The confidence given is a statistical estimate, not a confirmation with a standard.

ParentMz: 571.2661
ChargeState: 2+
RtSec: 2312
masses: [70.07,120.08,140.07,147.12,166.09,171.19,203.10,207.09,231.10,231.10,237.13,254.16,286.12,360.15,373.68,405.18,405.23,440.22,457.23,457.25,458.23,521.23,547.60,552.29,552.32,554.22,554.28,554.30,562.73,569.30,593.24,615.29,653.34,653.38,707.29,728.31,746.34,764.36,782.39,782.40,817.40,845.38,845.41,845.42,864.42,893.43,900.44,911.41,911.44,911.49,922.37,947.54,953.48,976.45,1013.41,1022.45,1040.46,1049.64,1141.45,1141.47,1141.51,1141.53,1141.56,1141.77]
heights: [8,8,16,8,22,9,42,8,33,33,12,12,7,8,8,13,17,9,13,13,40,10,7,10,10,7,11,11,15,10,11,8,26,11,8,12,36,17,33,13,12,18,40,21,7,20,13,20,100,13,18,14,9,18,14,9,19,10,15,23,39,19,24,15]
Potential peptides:
1) TEEETRVMF	firm
PTMs: none
Theoretical neutral mass: 1140.5121 Da
Precursor mass error: +4.8 ppm
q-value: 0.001
From protein: 60S ribosome subunit biogenesis protein NIP7 homolog (NIP7, Q9Y221)
Observed mass: 1140.518 Da
Residues the ladder does not order: none
Annotated peaks: [(120.08, "immonium F"), (166.09, "y1+"), (203.10, "a2+"), (231.10, "b2+"), (373.68, "b6++"), (552.29, "y4+"), (653.34, "y5+"), (728.31, "b6-H2O+"), (746.34, "b6+"), (782.39, "y6+"), (817.40, "a7+"), (845.41, "b7+"), (893.43, "y7-H2O+"), (911.44, "y7+"), (976.45, "b8+"), (1022.45, "y8-H2O+"), (1040.46, "y8+"), (1141.53, "parent+")]

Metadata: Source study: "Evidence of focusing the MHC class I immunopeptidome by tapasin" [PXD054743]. Biological source: Homo sapiens. Experimental condition: strain: LCL 721.220; material: B-lymphoblast cell line; genotype: HLA-B*44:05 with tapasin; extract: MHC class I immunoaffinity purified peptides, acid eluted; fraction: 6. Proteolytic digestion was not part of the sample preparation. Data were collected on TripleTOF 5600.